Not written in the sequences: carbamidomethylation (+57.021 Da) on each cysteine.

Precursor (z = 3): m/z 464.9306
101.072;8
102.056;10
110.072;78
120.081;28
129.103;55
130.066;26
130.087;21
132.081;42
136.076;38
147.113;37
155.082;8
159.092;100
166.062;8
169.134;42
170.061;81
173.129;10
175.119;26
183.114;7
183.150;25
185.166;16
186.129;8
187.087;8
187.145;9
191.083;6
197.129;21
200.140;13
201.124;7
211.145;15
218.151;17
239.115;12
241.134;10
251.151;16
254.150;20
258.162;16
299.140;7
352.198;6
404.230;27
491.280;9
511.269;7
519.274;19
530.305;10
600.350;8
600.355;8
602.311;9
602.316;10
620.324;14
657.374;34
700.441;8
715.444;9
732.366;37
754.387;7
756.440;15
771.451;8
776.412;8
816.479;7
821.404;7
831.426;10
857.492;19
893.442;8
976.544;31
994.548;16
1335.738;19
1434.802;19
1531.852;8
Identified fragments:
147.113  y1
218.151  y2
404.230  y3
600.350  y5
657.374  y6
756.440  y7
857.492  y8
994.548  y9
129.103  y1-H2O
130.087  y1-NH3
200.140  y2-H2O
201.124  y2-NH3
976.544  y9-H2O
258.162  a2
254.150  int(VGP)
352.198  int(IHT)
110.072  imm H
159.092  imm W
Match: WVIHTVGPVWAK - 99%
Theoretical neutral mass: 1391.7714 Da | Mass error: -1.0 ppm | Intensity explained: 42% | Cleavages seen: 8 of 11 | Protein: O-acetyl-ADP-ribose deacetylase (ymdB, A0ABY3YW26) | Location: 82-93 | Protein's organism: Streptomyces rimosus

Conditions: The sample derives from Streptomyces rimosus subsp. rimosus. Conditions of this sample: material: cells. Digestion: trypsin. The instrument was Q Exactive HF. The peak lists were processed by MaxQuant, which moves fragments of known charge to their 1+ m/z.